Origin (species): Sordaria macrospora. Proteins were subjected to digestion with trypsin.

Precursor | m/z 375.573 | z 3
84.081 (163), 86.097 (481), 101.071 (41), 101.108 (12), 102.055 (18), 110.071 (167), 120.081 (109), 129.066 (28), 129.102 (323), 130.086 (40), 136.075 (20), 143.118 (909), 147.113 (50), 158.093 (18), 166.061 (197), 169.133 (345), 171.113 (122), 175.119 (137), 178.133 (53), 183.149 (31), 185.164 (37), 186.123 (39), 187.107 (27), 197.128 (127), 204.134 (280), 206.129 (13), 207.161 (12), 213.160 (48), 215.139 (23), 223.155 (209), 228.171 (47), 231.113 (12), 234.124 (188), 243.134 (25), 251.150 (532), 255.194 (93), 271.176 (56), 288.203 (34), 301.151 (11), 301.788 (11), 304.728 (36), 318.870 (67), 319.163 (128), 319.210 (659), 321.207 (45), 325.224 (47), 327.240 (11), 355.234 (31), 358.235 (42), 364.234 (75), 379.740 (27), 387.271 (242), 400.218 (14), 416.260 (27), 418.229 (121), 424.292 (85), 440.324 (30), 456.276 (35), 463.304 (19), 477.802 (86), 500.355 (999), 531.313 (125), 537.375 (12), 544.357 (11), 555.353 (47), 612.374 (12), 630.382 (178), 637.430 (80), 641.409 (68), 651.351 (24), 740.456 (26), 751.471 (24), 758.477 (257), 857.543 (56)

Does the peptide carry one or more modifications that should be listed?
Modifications to report: none.

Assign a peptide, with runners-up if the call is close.
GIPVKVIVDGK (99%)

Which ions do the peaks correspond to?
84.081 imm K-NH3, 86.097 imm L/I, 101.108 imm K, 129.102 y1-H2O, 130.086 y1-NH3, 143.118 a2, 147.113 y1, 171.113 b2, 186.123 y2-H2O, 187.107 y2-NH3, 204.134 y2, 301.151 y3-H2O, 318.870 y9+++, 319.163 y3, 325.224 int(PVK), 327.240 int(VKV), 379.740 y7++, 400.218 y4-H2O, 418.229 y4, 424.292 int(PVKV), 440.324 int(VKVI), 477.802 y9++, 531.313 y5, 537.375 int(PVKVI), 612.374 y6-H2O, 630.382 y6, 758.477 y7, 857.543 y8